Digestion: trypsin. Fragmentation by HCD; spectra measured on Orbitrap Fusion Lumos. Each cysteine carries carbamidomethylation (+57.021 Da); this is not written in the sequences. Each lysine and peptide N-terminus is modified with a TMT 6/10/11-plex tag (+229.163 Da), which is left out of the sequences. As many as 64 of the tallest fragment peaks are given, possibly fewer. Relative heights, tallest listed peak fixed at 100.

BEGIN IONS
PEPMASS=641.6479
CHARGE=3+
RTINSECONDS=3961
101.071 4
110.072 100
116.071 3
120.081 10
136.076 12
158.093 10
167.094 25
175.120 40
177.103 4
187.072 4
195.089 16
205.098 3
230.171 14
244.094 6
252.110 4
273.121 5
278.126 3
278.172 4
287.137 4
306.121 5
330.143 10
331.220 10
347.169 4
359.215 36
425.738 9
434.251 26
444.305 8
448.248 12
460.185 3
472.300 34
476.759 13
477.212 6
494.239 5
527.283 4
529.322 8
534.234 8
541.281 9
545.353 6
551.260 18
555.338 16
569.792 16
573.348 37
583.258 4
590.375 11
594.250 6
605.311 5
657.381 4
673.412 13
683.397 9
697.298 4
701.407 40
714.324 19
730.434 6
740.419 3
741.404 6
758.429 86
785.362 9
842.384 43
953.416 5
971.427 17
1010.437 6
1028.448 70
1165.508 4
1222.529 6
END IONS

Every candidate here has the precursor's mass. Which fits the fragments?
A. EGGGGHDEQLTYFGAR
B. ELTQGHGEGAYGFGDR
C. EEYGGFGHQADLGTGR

Selected: B, ELTQGHGEGAYGFGDR.

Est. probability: 99%
Matched peaks:
| m/z | ion |
|---|---|
| 175.120 | y1 |
| 347.169 | y3 |
| 494.239 | y4 |
| 551.260 | y5 |
| 714.324 | y6 |
| 785.362 | y7 |
| 842.384 | y8 |
| 971.427 | y9 |
| 1028.448 | y10 |
| 1165.508 | y11 |
| 583.258 | y11++ |
| 1222.529 | y12 |
| 359.215 | b1 |
| 472.300 | b2 |
| 573.348 | b3 |
| 701.407 | b4 |
| 758.429 | b5 |
| 448.248 | b6++ |
| 476.759 | b7++ |
| 541.281 | b8++ |
| 569.792 | b9++ |
| 605.311 | b10++ |
| 158.093 | y1-NH3 |
| 273.121 | y2-NH3 |
| 330.143 | y3-NH3 |
| 477.212 | y4-NH3 |
| 534.234 | y5-NH3 |
| 697.298 | y6-NH3 |
| 953.416 | y9-H2O |
| 1010.437 | y10-H2O |
| 555.338 | b3-H2O |
| 683.397 | b4-H2O |
| 740.419 | b5-H2O |
| 741.404 | b5-NH3 |
| 331.220 | a1 |
| 444.305 | a2 |
| 545.353 | a3 |
| 673.412 | a4 |
| 730.434 | a5 |
| 167.094 | int GH-CO |
| 177.103 | int GF-CO |
| 187.072 | int GE |
| 195.089 | int GH |
| 205.098 | int GF |
| 244.094 | int GEG |
| 252.110 | int GHG |
| 287.137 | int TQG |
| 101.071 | imm. Q |
| 110.072 | imm. H |
| 120.081 | imm. F |
| 136.076 | imm. Y |
| 230.171 | cleaved tag |